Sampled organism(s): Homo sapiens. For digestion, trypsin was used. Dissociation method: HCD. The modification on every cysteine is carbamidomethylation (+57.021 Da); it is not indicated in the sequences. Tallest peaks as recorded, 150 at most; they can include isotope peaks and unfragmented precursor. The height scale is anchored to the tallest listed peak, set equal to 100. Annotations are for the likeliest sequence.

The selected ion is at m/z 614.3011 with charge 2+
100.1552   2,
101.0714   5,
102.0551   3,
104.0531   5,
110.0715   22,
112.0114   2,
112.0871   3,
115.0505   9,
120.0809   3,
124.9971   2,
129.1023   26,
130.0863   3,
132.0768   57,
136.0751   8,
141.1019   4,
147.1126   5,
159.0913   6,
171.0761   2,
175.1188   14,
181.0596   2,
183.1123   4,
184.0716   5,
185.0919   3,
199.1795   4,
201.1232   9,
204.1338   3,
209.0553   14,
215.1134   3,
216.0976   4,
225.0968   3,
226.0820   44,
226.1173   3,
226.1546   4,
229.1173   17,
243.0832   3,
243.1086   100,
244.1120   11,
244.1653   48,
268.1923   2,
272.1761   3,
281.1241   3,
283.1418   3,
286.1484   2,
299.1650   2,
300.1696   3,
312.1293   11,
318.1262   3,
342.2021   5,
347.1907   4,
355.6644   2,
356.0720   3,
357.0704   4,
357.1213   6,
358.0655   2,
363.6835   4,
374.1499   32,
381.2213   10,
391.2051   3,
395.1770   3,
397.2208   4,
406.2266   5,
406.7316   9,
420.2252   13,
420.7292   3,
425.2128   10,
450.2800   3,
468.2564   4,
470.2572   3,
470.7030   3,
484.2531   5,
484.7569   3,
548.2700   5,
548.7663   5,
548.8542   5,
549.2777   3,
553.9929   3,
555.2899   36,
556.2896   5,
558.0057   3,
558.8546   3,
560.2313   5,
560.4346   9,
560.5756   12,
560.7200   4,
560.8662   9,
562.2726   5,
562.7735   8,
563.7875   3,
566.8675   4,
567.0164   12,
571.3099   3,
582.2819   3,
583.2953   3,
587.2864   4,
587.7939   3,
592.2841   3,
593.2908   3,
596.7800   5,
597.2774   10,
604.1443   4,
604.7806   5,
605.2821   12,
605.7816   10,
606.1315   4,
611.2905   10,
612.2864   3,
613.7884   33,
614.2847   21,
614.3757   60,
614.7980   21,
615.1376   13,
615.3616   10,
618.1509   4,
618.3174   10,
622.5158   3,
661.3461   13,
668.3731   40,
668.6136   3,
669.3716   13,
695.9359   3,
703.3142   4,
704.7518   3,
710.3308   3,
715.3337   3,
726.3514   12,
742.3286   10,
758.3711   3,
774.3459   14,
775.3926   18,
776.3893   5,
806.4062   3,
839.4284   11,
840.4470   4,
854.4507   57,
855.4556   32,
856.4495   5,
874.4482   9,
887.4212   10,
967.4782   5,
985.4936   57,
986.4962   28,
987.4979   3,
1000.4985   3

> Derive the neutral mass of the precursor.
It is 1226.588 Da, since (m/z − 1.00728) × 2 gives that value.

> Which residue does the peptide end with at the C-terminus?
Lysine, symbol K.

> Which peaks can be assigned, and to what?
147.11: y1 | 244.17: y2 | 381.22: y3 | 468.26: y4 | 555.29: y5 | 668.37: y6 | 854.45: y7 | 985.49: y8 | 243.11: b2 | 374.15: b3 | 560.23: b4 | 129.10: y1-18 | 130.09: y1-17 | 226.15: y2-18 | 967.48: y8-18 | 548.27: y9-18(2+) | 225.10: b2-18 | 226.08: b2-17 | 357.12: b3-17 | 742.33: b6-18 | 215.11: a2 | 183.11: LS-18 internal | 201.12: LS internal | 272.18: WL-28 internal | 300.17: WL internal | 312.13: SSH internal | 318.13: MW internal | 425.21: LSSH internal | 101.07: Imm-Q | 104.05: Imm-M | 110.07: Imm-H | 159.09: Imm-W | 244.11: b2 M+1 | 548.77: y9-18(2+) M+1 | 556.29: y5 M+1 | 669.37: y6 M+1 | 855.46: y7 M+1 | 986.50: y8 M+1 | 987.50: y8 M+2

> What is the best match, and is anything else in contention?
NQMWLSSHPK [near certain, 99%]